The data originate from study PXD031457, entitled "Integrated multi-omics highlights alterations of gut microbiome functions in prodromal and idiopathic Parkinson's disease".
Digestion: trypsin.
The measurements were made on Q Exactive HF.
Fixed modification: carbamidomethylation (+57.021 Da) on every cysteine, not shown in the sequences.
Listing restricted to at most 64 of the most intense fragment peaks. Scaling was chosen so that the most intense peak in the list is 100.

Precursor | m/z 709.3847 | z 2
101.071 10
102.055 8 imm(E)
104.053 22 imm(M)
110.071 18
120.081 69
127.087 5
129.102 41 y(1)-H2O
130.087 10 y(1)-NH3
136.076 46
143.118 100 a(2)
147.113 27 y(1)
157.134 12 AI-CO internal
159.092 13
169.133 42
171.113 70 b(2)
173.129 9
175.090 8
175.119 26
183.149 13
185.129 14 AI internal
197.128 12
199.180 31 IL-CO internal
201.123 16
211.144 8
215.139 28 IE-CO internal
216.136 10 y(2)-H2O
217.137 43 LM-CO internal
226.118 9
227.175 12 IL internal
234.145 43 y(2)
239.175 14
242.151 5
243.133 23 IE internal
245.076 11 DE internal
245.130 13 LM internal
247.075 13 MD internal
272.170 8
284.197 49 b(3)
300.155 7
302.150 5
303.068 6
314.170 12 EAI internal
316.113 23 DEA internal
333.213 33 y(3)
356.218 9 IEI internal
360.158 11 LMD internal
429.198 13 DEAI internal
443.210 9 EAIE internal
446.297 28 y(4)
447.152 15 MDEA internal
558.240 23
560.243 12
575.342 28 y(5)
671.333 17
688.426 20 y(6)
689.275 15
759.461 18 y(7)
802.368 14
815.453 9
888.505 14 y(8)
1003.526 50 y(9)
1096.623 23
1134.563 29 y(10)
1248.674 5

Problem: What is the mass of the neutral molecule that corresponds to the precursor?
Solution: By the relation M = (m/z − 1.00728) × 2, M is 1416.755 Da.

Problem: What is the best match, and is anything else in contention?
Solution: GILMDEAIEIVSK (99%)